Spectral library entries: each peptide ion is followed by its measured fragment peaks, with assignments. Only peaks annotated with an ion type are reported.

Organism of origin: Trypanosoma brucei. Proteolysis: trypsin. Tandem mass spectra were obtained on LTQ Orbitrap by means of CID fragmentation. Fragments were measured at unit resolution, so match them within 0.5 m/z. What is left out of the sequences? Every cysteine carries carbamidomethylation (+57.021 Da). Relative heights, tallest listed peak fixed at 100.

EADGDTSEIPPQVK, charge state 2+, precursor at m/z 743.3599
453.3 : 3 = y4-H2O+,
568.3 : 100 = y5+,
569.4 : 19 = y5+ isotope,
571.2 : 8 = b6-H2O+,
734.2 : 20 = parent-H2O++,
787.3 : 3 = b8-H2O+,
805.4 : 7 = b8+,
897.5 : 3 = y8+,
900.3 : 35 = b9-H2O+,
918.3 : 60 = b9+,
998.6 : 5 = y9+,
1240.4 : 3 = b12+
Match probability: 99%

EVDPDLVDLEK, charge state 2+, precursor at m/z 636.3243
211.1 : 11 = b2-H2O+,
326.0 : 11 = b3-H2O+,
389.3 : 12 = y3+,
464.8 : 95 = y8++,
486.3 : 6 = y4-H2O+,
504.3 : 100 = y4+,
505.3 : 11 = y4+ isotope,
522.2 : 73 = y9++,
538.3 : 33 = b5-H2O+,
539.4 : 7 = b5-H2O+ isotope,
603.4 : 78 = y5+,
627.0 : 44 = parent-H2O++,
716.6 : 11 = y6+,
865.4 : 9 = b8-H2O+,
928.5 : 41 = y8+,
929.4 : 13 = y8+ isotope,
1043.5 : 38 = y9+,
1107.5 : 8 = b10-H2O+
Match probability: 99%

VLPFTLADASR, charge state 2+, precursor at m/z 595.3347
448.3 : 5 = y4+,
480.3 : 21 = y9-H2O++,
489.4 : 100 = y9++,
519.2 : 3 = y5+,
536.9 : 2 = y10-H2O++,
558.3 : 3 = b5+,
733.2 : 5 = y7+,
734.3 : 1 = y7+ isotope,
742.4 : 3 = b7+,
977.6 : 22 = y9+
Match probability: 99%

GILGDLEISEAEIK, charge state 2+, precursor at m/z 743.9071
389.3 : 8 = y3+,
456.1 : 9 = b5+,
460.2 : 33 = y4+,
589.3 : 30 = y5+,
658.8 : 95 = y12++,
676.4 : 100 = y6+,
698.3 : 41 = b7+,
789.4 : 49 = y7+,
790.6 : 6 = y7+ isotope,
793.4 : 12 = b8-H2O+,
811.4 : 75 = b8+,
898.4 : 23 = b9+,
899.6 : 3 = b9+ isotope,
918.5 : 31 = y8+,
919.6 : 4 = y8+ isotope,
1009.5 : 8 = b10-H2O+,
1027.5 : 11 = b10+,
1031.5 : 27 = y9+,
1032.5 : 6 = y9+ isotope,
1098.4 : 25 = b11+,
1099.5 : 4 = b11+ isotope,
1203.5 : 42 = y11+,
1204.4 : 4 = y11+ isotope,
1209.6 : 5 = b12-H2O+,
1227.6 : 32 = b12+,
1228.5 : 3 = b12+ isotope,
1316.8 : 16 = y12+,
1340.5 : 28 = b13+,
1341.6 : 16 = b13+ isotope
Match probability: 99%

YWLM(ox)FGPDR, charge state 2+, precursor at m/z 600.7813
175.2 : 10 = y1+,
322.3 : 14 = a2+,
350.2 : 37 = b2+,
351.1 : 9 = b2+ isotope,
387.3 : 16 = y3+,
444.3 : 48 = y4+,
463.4 : 6 = b3+,
519.3 : 8 = y8++,
591.3 : 53 = y5+,
738.3 : 38 = y6+,
757.4 : 20 = b5+,
758.3 : 7 = b5+ isotope,
814.3 : 14 = b6+,
851.4 : 100 = y7+,
852.4 : 49 = y7+ isotope
Match probability: 99%